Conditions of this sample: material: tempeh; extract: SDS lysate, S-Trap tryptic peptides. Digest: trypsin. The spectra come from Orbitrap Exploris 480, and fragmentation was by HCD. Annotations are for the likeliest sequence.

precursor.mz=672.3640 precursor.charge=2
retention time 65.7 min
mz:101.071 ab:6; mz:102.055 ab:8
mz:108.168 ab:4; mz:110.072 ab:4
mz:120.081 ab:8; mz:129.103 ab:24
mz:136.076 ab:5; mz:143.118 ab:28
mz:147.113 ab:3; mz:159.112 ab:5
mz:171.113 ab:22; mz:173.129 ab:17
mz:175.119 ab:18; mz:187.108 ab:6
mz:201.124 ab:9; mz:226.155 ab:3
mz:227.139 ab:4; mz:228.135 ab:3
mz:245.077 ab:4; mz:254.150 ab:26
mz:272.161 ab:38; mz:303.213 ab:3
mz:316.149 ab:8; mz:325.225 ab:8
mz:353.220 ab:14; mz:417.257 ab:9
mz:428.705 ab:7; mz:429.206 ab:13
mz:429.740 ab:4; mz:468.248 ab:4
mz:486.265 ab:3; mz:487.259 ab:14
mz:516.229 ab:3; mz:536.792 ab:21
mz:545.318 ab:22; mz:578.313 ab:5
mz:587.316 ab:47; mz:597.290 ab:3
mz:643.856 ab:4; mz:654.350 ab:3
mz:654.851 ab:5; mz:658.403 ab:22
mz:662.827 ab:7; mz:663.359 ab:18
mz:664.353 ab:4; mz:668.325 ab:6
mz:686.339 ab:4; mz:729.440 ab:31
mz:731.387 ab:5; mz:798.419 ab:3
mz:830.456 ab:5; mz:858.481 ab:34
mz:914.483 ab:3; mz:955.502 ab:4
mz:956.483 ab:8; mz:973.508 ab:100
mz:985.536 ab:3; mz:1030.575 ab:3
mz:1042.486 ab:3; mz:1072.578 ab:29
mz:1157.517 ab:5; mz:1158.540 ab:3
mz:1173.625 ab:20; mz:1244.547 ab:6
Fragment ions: 175.119 y1+ +R, 303.213 y2+ +K, 417.257 y3+ +N, 545.318 y4+ +Q, 658.403 y5+ +I, 729.440 y6+ +A, 858.481 y7+ +E, 429.740 y7++, 973.508 y8+ +D, 487.259 y8++, 1072.578 y9+ +V, 536.792 y9++, 1173.625 y10+ +T, 587.316 y10++, 643.856 y11++ +L, 171.113 b2+ +GL, 272.161 b3+ +T, 686.339 b7+, 955.502 y8-H2O+, 956.483 y8-NH3+, 578.313 y10-H2O++, 254.150 b3-H2O+, 353.220 b4-H2O+, 468.248 b5-H2O+, 597.290 b6-H2O+, 668.325 b7-H2O+, 143.118 a2+, 663.359 p-H2O++, 173.129 TV-CO internal, 201.124 TV internal, 245.077 DE internal, 316.149 TVD internal, 101.071 imm Q, 102.055 imm E
ID: GLTVDEAIQNKR
Estimated probability: 0.90
PTMs: none; Chemical formula: C56H98N18O20; Error: -5.2 ppm; Matched intensity: 79%; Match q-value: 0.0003; Cleavage: one end was not made by the enzyme; Residues the ladder does not order: none